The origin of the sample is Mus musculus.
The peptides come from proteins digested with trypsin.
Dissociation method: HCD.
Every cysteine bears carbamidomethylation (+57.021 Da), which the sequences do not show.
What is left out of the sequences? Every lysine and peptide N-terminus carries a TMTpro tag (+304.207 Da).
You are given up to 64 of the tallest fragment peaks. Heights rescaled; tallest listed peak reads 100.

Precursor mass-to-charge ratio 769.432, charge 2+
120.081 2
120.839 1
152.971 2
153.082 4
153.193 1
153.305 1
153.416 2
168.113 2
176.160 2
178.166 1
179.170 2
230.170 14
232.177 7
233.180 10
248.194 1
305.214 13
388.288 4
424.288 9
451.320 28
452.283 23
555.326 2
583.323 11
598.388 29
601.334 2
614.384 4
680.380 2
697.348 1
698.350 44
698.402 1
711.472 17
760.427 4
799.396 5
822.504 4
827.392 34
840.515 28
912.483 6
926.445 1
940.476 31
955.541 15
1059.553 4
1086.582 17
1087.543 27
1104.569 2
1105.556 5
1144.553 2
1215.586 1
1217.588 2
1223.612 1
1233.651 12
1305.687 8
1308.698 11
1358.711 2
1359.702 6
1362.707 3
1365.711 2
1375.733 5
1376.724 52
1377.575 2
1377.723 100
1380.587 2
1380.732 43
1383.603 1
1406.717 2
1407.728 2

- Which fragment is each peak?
  451.320 = y1 +K, 598.388 = y2 +F, 711.472 = y3 +L, 840.515 = y4 +E, 955.541 = y5 +D, 1086.582 = y6 +M, 452.283 = b1 +F, 583.323 = b2 +M, 698.350 = b3 +D, 827.392 = b4 +E, 940.476 = b5 +L, 1087.543 = b6 +F, 822.504 = y4-18, 424.288 = a1, 555.326 = a2, 799.396 = a4, 912.483 = a5, 1059.553 = a6, 760.427 = prec-18^2, 120.081 = imm F, 305.214 = cleaved tag

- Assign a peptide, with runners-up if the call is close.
  FMDELFK
Reliability: 99%

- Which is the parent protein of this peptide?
  Protein OSCP1 (Oscp1, Q8BHW2), residues 51 to 57.

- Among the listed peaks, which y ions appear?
  y1, y2, y3, y4, y5 and y6.